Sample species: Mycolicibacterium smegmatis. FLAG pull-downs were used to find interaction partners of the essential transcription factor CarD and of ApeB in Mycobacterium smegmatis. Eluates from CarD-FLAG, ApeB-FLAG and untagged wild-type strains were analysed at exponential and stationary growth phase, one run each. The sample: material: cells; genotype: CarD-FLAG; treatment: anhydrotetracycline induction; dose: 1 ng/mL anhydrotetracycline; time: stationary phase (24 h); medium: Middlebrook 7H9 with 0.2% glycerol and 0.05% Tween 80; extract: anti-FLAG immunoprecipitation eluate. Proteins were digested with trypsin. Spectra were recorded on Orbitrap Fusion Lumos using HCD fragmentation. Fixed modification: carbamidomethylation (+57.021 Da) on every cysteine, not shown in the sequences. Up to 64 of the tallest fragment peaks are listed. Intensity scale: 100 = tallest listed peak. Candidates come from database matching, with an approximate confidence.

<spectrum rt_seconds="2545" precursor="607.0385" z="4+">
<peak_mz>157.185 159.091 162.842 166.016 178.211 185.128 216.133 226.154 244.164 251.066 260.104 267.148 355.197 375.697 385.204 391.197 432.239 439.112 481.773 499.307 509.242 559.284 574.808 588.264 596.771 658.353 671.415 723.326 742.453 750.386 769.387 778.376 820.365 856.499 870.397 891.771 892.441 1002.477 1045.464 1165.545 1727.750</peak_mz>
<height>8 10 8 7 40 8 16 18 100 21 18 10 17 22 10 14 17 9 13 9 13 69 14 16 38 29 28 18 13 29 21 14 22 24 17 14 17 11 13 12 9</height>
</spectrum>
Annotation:
- immonium W, 159.091
- b2, 216.133
- y2-H2O, 226.154
- y2, 244.164
- y3-H2O, 355.197
- internal FDK, 391.197
- y4, 559.284
- y5, 658.353
- b7, 723.326
- y6-NH3, 769.387
- y12^2, 778.376
- b14^2, 820.365
- b8, 870.397
- y8, 1002.477
- y9, 1165.545
Interpretation: SKYASGEFFDKYTDQVWEPK
Conf.: 99%
Molecular formula: C113H157N25O35; Monoisotopic mass: 2424.1274 Da; Precursor mass error: -1.0 ppm; Share of listed intensity explained: 48%; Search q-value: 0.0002; Protein: Ribonucleoside-diphosphate reductase subunit alpha 1 (nrdE1, P0CG99); Observed mass: 2424.125 Da